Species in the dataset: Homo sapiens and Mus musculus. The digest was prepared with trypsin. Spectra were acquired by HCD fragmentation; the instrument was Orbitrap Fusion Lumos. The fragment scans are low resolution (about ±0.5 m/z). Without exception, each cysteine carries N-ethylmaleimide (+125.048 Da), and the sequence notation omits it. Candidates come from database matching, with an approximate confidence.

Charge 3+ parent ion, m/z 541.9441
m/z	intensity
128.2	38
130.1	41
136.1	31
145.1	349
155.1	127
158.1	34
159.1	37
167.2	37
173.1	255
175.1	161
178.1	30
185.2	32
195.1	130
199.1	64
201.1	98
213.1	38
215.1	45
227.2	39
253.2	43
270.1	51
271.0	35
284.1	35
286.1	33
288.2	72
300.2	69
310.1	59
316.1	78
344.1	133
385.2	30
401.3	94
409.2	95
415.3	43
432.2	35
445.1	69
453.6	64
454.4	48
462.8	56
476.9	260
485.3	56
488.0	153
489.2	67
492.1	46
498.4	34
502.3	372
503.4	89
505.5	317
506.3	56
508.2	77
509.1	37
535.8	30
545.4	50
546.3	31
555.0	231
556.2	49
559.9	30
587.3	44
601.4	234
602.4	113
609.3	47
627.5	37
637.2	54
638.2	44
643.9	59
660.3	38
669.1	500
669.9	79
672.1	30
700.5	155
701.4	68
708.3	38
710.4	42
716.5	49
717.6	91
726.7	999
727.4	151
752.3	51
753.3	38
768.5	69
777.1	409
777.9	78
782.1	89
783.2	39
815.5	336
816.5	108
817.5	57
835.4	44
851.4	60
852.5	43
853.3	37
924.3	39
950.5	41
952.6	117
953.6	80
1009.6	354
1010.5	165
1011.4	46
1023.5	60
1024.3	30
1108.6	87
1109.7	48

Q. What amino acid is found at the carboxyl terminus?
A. Residue: arginine (R).

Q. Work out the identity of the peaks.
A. y1 +R = 175.1, y3 +LL = 401.3, y3++ = 201.1, y4 +T = 502.3, y5 +V = 601.4, y6 +V = 700.5, y7 +D = 815.5, y8 +H = 952.6, y8++ = 476.9, y9 +G = 1009.6, y9++ = 505.5, y10 +V = 1108.6, y10++ = 555.0, y12++ +DC = 726.7, y13++ +T = 777.1, b2 +AT = 173.1, b8 = 924.3, b9 +V = 1023.5, y1-NH3 = 158.1, y12-H2O++ = 717.6, b2-H2O = 155.1, a2 = 145.1, y11++ or b12++ = 669.1, y4 M+1 = 503.4, y5 M+1 = 602.4, y6 M+1 = 701.4, y7 M+1 = 816.5, y8 M+1 = 953.6, y9 M+1 = 1010.5, b9 M+1 = 1024.3, y10 M+1 = 1109.7

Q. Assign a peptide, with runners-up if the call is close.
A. ATDCVGHDVVTLLR (very strong)

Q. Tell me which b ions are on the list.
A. b2, b8 and b9.

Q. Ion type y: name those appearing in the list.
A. y1, y3, y4, y5, y6, y7, y8, y9, y10, y12 and y13.

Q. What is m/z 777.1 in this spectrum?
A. Ion: y13++. m/z: 777.1. Corresponds to the last 13 residues (TDCVGHDVVTLLR), charge 2+.

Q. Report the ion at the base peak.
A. m/z: 726.7 | Ion: y12++ | Description: the last 12 residues (DCVGHDVVTLLR), charge 2+